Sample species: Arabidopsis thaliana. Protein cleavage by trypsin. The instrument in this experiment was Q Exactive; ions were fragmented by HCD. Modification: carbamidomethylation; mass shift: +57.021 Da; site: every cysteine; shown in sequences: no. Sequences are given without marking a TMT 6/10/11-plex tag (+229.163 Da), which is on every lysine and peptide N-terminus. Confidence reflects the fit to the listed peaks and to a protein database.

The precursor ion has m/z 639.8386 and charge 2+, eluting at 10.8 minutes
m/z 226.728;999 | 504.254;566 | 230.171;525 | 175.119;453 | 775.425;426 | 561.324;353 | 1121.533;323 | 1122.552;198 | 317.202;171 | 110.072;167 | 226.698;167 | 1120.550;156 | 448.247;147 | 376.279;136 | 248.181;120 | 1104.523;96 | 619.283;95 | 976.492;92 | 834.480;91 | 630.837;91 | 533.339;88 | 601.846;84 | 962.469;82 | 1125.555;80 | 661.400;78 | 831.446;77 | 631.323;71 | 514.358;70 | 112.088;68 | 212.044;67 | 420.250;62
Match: SMLVDSNQR
Estimated probability: 0.90
Alternative assignments: none found
Modified residues: only the fixed ones; Chemical formula: C49[13C]4H92N15[15N]O18S; Precursor error: +2.0 ppm; Matched intensity: 56%; Bond coverage: 7 of 8; Measured neutral mass: 1277.663 Da
Fragment matches:
- 112.088: imm R-NH3
- 175.119: y1
- 230.171: tag ion
- 317.202: b1
- 420.250: a2
- 448.247: b2
- 504.254: y4
- 533.339: a3
- 561.324: b3
- 619.283: y5
- 630.837: precursor-H2O²⁺
- 631.323: precursor-NH3²⁺
- 775.425: b5
- 831.446: y7
- 962.469: y8
- 976.492: b7
- 1104.523: b8